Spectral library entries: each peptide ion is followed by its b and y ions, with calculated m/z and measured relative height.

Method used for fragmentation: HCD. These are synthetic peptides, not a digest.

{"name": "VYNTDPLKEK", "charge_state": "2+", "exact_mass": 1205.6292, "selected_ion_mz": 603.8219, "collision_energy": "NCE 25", "MZ": [147.113, 263.139, 276.155, 307.697, 377.182, 404.250, 415.735, 472.756, 478.230, 517.334, 554.288, 593.257, 614.387, 729.414, 803.393, 830.462, 931.488, 944.505, 1060.531, 1107.568], "h": [8, 45, 8, 1, 14, 6, 1, 43, 5, 1, 76, 25, 78, 20, 4, 32, 3, 100, 7, 13], "ion": ["y(1)", "b(2)", "y(2)", "y(5) 2+", "b(3)", "y(3)", "y(7) 2+", "y(8) 2+", "b(4)", "y(4)", "y(9) 2+", "b(5)", "y(5)", "y(6)", "b(7)", "y(7)", "b(8)", "y(8)", "b(9)", "y(9)"]}

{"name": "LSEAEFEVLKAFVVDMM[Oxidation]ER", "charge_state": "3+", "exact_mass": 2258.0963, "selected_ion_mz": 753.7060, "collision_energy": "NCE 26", "MZ": [175.119, 201.123, 304.162, 330.166, 398.670, 401.203, 530.246, 573.806, 582.237, 609.324, 621.305, 677.314, 677.846, 682.858, 697.264, 727.381, 791.902, 796.333, 806.357, 865.436, 895.401, 905.425, 929.958, 965.476, 1018.509, 1029.997, 1073.513, 1113.507, 1217.641, 1241.602, 1364.710], "h": [19, 100, 5, 22, 22, 32, 23, 4, 25, 25, 20, 12, 17, 5, 65, 22, 30, 97, 6, 82, 46, 22, 70, 94, 22, 94, 90, 27, 20, 5, 11], "ion": ["y(1)", "b(2)", "y(2)", "b(3)", "y(6) 2+", "b(4)", "b(5)", "b(10) 2+", "y(4)", "b(11) 2+", "y(10) 2+", "b(6)", "y(11) 2+", "b(12) 2+", "y(5)", "y(12) 2+", "y(13) 2+", "y(6)", "b(7)", "y(14) 2+", "y(7)", "b(8)", "y(15) 2+", "y(16) 2+", "b(9)", "y(17) 2+", "y(18) 2+", "y(9)", "b(11)", "y(10)", "b(12)"]}

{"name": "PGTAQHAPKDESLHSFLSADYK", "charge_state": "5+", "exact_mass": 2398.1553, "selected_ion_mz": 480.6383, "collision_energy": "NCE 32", "MZ": [147.113, 155.081, 248.624, 256.129, 296.646, 310.176, 327.166, 332.164, 335.170, 425.203, 444.738, 455.225, 466.230, 490.576, 496.240, 502.251, 504.572, 519.587, 534.261, 547.270, 568.609, 579.621, 583.272, 592.284, 606.304, 610.289, 634.320, 635.315, 663.321, 666.831, 696.356, 735.360, 756.354, 778.876, 843.425, 930.457], "h": [40, 9, 2, 7, 35, 100, 6, 26, 3, 24, 2, 13, 3, 36, 24, 7, 11, 52, 5, 4, 11, 3, 57, 11, 6, 8, 4, 7, 14, 17, 22, 5, 5, 4, 7, 8], "ion": ["y(1)", "b(2)", "y(4) 2+", "b(3)", "b(6) 2+", "y(2)", "b(4)", "b(7) 2+", "b(10) 3+", "y(3)", "b(9) 2+", "b(5)", "y(12) 3+", "b(14) 3+", "y(4)", "b(10) 2+", "y(13) 3+", "b(15) 3+", "y(9) 2+", "y(14) 3+", "b(16) 3+", "y(15) 3+", "y(5)", "b(6)", "b(17) 3+", "b(12) 2+", "y(11) 2+", "b(18) 3+", "b(7)", "b(13) 2+", "y(6)", "b(14) 2+", "y(13) 2+", "b(15) 2+", "y(7)", "y(8)"]}

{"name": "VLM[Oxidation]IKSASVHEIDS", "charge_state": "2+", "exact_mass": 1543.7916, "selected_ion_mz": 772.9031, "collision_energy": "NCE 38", "MZ": [106.050, 213.160, 221.077, 360.195, 463.203, 473.276, 473.279, 541.805, 600.262, 601.374, 606.326, 688.406, 699.331, 720.382, 759.443, 786.363, 846.475, 857.400, 944.432, 945.544, 1072.527, 1185.611], "h": [6, 96, 20, 100, 2, 38, 38, 25, 44, 4, 22, 8, 6, 4, 3, 5, 16, 9, 13, 23, 14, 7], "ion": ["y(1)", "b(2)", "y(2)", "b(3)", "y(4)", "b(9) 2+", "b(4)", "b(10) 2+", "y(5)", "b(5)", "b(11) 2+", "b(6)", "y(6)", "b(13) 2+", "b(7)", "y(7)", "b(8)", "y(8)", "y(9)", "b(9)", "y(10)", "y(11)"]}

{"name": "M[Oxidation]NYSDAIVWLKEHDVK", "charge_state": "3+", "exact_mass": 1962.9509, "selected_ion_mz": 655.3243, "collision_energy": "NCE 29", "MZ": [147.113, 246.181, 262.086, 425.149, 498.267, 527.788, 627.310, 669.382, 698.245, 726.896, 755.405, 770.412, 851.944, 859.896, 868.489, 908.965, 1054.568, 1153.636], "h": [47, 100, 67, 28, 7, 25, 28, 26, 9, 48, 43, 97, 80, 8, 34, 27, 55, 37], "ion": ["y(1)", "y(2)", "b(2)", "b(3)", "y(4)", "y(8) 2+", "y(5)", "y(11) 2+", "b(6)", "y(12) 2+", "y(6)", "y(13) 2+", "y(14) 2+", "b(14) 2+", "y(7)", "y(15) 2+", "y(8)", "y(9)"]}

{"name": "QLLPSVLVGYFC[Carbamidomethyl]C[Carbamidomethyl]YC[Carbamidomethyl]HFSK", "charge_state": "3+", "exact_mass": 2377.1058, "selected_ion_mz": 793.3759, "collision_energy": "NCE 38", "MZ": [147.113, 234.145, 242.150, 355.234, 381.213, 452.287, 518.272, 581.217, 638.387, 654.752, 678.303, 764.794, 814.328, 841.366, 1001.397, 1161.427, 1308.496, 1471.559, 1528.581], "h": [34, 25, 100, 78, 35, 12, 44, 8, 2, 10, 38, 6, 4, 23, 28, 36, 30, 8, 33], "ion": ["y(1)", "y(2)", "b(2)", "b(3)", "y(3)", "b(4)", "y(4)", "y(8) 2+", "b(6)", "y(9) 2+", "y(5)", "y(11) 2+", "y(12) 2+", "y(6)", "y(7)", "y(8)", "y(9)", "y(10)", "y(11)"]}

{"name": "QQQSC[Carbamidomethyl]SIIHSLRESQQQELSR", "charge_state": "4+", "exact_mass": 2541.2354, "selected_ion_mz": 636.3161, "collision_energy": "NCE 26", "MZ": [175.119, 257.124, 262.151, 375.235, 380.701, 385.183, 472.215, 504.278, 533.273, 541.756, 570.968, 594.957, 608.662, 630.818, 637.673, 687.360, 691.016, 719.278, 720.027, 730.876, 760.395, 762.713, 799.406, 805.400, 827.902, 832.362, 855.948, 912.490, 945.446, 956.006, 975.485, 1036.021, 1079.537], "h": [6, 10, 3, 9, 1, 2, 2, 12, 19, 1, 11, 1, 6, 3, 25, 7, 33, 1, 100, 34, 4, 36, 55, 2, 2, 11, 23, 4, 1, 8, 1, 4, 2], "ion": ["y(1)", "b(2)", "y(2)", "y(3)", "y(6) 2+", "b(3)", "b(4)", "y(4)", "y(13) 3+", "b(9) 2+", "y(14) 3+", "b(15) 3+", "y(15) 3+", "y(10) 2+", "y(16) 3+", "y(11) 2+", "y(17) 3+", "b(6)", "y(18) 3+", "y(12) 2+", "y(6)", "y(19) 3+", "y(13) 2+", "y(20) 3+", "b(14) 2+", "b(7)", "y(14) 2+", "y(15) 2+", "b(8)", "y(16) 2+", "y(8)", "y(17) 2+", "y(18) 2+"]}

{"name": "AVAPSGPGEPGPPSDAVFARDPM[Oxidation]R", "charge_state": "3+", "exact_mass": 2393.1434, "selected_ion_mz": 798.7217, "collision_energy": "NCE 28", "MZ": [171.113, 175.119, 242.150, 339.203, 419.207, 426.235, 483.256, 539.777, 689.333, 737.859, 766.370, 766.373, 814.896, 879.417, 907.928, 908.441, 956.455, 984.965, 1028.481, 1077.008, 1112.526], "h": [17, 2, 8, 1, 23, 2, 6, 4, 2, 7, 15, 15, 100, 4, 4, 2, 24, 13, 11, 21, 6], "ion": ["b(2)", "y(1)", "b(3)", "b(4)", "y(3)", "b(5)", "b(6)", "y(9) 2+", "y(12) 2+", "y(13) 2+", "y(14) 2+", "b(9)", "y(15) 2+", "y(16) 2+", "y(17) 2+", "y(7)", "y(18) 2+", "y(19) 2+", "y(20) 2+", "y(21) 2+", "y(22) 2+"]}

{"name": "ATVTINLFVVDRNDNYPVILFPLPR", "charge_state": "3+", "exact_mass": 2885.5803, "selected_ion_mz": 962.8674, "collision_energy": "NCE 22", "MZ": [173.092, 175.119, 272.172, 373.208, 482.309, 486.292, 526.337, 629.377, 742.461, 836.936, 855.545, 857.475, 914.989, 918.468, 1014.057, 1016.529, 1051.666, 1087.591, 1201.155, 1308.215, 1308.221], "h": [10, 20, 19, 41, 54, 14, 86, 53, 37, 14, 29, 15, 19, 49, 20, 16, 100, 62, 31, 24, 24], "ion": ["b(2)", "y(1)", "y(2)", "b(4)", "y(4)", "b(5)", "y(9) 2+", "y(5)", "y(6)", "b(15) 2+", "y(7)", "y(14) 2+", "y(15) 2+", "b(16) 2+", "y(17) 2+", "b(18) 2+", "y(9)", "y(18) 2+", "y(20) 2+", "b(23) 2+", "y(22) 2+"]}